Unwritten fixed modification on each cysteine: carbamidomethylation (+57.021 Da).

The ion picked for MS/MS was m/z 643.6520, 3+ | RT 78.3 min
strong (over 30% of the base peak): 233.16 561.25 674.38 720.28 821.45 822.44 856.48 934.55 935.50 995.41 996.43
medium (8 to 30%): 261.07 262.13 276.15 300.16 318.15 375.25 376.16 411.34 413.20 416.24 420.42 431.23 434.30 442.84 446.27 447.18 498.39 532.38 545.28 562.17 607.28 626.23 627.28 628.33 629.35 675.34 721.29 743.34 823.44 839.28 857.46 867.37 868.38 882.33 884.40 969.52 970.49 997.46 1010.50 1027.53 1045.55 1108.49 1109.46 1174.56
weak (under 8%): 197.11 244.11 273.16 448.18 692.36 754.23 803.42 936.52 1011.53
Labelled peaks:
* 262.13 = y(2) +DK
* 375.25 = y(3) +L
* 446.27 = y(4) +A
* 561.25 = y(5) +D
* 674.38 = y(6) +L
* 821.45 = y(7) +F
* 411.34 = y(7)²⁺
* 934.55 = y(8) +I
* 720.28 = b(7)
* 867.37 = b(8) +F
* 434.30 = b(8)²⁺
* 995.41 = b(9) +Q
* 498.39 = b(9)²⁺
* 1108.49 = b(10) +I
* 628.33 = b(11)²⁺ +F
* 244.11 = y(2)-H2O
* 803.42 = y(7)-H2O
* 1045.55 = y(9)-NH3
* 692.36 = a(7)
* 562.17 = y(5) isotope
* 675.34 = y(6) isotope
* 721.29 = b(7) isotope
* 822.44 = y(7) isotope
* 868.38 = b(8) isotope
* 935.50 = y(8) isotope
* 996.43 = b(9) isotope
* 1109.46 = b(10) isotope
Candidate peptides:
1. IGHEN(-nh3)GEFQIFLDALDK	40%
2. IGHENGEFQ(-nh3)IFLDALDK	35%
The fragments leave the site open.
Precursor neutral mass: 1927.934 Da

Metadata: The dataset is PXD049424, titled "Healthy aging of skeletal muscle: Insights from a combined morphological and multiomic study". Taxon: Homo sapiens. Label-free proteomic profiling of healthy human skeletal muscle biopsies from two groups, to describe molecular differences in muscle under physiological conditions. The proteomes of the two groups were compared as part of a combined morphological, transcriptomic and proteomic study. The sample: material: skeletal muscle biopsy; clinical group: healthy (no neuromuscular disorder); extract: whole tissue protein lysate, tryptic digest. Digestion enzyme: trypsin. For these measurements the instrument was Orbitrap Fusion Lumos and fragmentation was done by HCD. Fragments were measured at unit resolution, so match them within 0.5 m/z.